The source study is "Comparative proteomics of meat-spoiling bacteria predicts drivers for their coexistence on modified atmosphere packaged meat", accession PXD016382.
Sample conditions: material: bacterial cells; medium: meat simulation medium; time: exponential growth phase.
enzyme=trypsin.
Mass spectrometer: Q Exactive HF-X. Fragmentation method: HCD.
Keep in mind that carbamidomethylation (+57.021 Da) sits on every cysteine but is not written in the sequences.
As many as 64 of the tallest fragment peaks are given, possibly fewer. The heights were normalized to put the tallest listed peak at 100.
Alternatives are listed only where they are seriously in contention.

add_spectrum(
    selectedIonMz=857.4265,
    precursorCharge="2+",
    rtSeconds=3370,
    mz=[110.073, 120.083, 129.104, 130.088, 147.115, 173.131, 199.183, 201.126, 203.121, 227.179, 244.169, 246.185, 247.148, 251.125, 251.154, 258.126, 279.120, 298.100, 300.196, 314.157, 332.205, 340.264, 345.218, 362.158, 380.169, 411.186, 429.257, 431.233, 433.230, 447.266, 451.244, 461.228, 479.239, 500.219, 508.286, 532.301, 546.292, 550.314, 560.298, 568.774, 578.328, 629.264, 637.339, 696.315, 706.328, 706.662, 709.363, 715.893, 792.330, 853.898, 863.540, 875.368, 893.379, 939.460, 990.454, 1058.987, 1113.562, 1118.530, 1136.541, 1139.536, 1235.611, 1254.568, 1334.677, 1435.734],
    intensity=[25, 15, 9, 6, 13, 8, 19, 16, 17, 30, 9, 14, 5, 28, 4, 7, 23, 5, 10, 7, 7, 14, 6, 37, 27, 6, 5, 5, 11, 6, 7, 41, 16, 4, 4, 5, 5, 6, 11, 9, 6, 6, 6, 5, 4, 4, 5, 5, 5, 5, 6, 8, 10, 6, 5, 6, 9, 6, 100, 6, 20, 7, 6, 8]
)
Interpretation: FMTVVPSWEEYTPK, 0.99
PTMs: none
Monoisotopic mass: 1712.8120 Da
Bonds covered: 8 of 13
From protein: Ribosomal protein L11 methyltransferase (prmA, A0AAW8RA66)
Species: Carnobacterium divergens
Assignments: 120.08: Imm-F | 129.10: y1-H2O | 130.09: y1-NH3 | 147.12: y1 | 173.13: internal-TV-CO | 201.13: internal-TV | 244.17: y2 | 251.13: a2 | 279.12: b2 | 300.20: internal-TVV | 345.22: y3 | 362.16: b3-H2O | 380.17: b3 | 451.24: a4 | 461.23: b4-H2O | 479.24: b4 | 500.22: internal-PSWE | 508.29: y4 | 560.30: b5-H2O | 568.77: y9^2 | 629.26: internal-PSWEE | 709.36: y12-H2O^2 | 792.33: internal-PSWEEY | 1118.53: y9-H2O | 1136.54: y9 | 1235.61: y10 | 1334.68: y11 | 1435.73: y12